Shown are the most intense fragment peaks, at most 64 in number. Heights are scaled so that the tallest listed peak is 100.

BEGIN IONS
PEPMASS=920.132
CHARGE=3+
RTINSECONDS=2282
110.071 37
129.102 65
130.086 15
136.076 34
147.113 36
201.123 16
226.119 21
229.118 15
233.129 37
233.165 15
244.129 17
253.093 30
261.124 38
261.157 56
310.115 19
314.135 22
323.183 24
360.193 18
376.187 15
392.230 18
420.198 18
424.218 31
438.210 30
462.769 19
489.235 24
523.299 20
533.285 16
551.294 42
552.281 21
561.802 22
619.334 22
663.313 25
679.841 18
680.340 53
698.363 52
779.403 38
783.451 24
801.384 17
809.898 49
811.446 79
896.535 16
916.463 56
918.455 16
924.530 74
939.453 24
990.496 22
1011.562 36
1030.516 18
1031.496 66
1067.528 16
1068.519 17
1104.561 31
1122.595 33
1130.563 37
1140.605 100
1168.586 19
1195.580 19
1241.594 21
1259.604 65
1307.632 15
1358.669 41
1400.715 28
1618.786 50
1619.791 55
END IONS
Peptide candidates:
* KGHDIFILSEPYVEVN[+0.9840]HVQQYNK, probability 98%
Molecular formula: C126H188N32O38
Theoretical neutral mass: 2757.3762 Da
Matched intensity: 90%
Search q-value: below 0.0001
Measured neutral mass: 2757.374 Da
Residues the ladder does not order: K1-H3
Identified fragments:
- 147.113: y1
- 261.157: y2
- 424.218: y3
- 552.281: y4
- 680.340: y5
- 779.403: y6
- 916.463: y7
- 1031.496: y8
- 1130.563: y9
- 1259.604: y10
- 1358.669: y11
- 679.841: y11^2
- 1618.786: y13
- 809.898: y13^2
- 1104.561: y18^2
- 323.183: b3
- 438.210: b4
- 551.294: b5
- 698.363: b6
- 811.446: b7
- 924.530: b8
- 462.769: b8^2
- 1011.562: b9
- 1140.605: b10
- 619.334: b11^2
- 1400.715: b12
- 990.496: b17^2
- 129.102: y1-H2O
- 130.086: y1-NH3
- 244.129: y2-NH3
- 663.313: y5-NH3
- 1241.594: y10-H2O
- 801.384: y13-NH3^2
- 420.198: b4-H2O
- 533.285: b5-H2O
- 1122.595: b10-H2O
- 561.802: b10-H2O^2
- 523.299: a5
- 783.451: a7
- 896.535: a8
- 201.123: int(LS)
- 229.118: int(DI)
- 233.129: int(PY-CO)
- 253.093: int(HD)
- 261.124: int(PY)
- 310.115: int(GHD)
- 314.135: int(SEP)
- 360.193: int(PYV)
- 376.187: int(DIF)
- 489.235: int(EPYV)
- 110.071: imm H
- 136.076: imm Y
- 1619.791: y13 isotope

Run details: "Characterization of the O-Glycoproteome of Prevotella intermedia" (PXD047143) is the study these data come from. This sample is of Prevotella intermedia ATCC 25611 = DSM 20706 origin. Sample conditions: strain: ATCC 25611. Protein digestion was performed with trypsin. Instrument of acquisition: Orbitrap Fusion Lumos.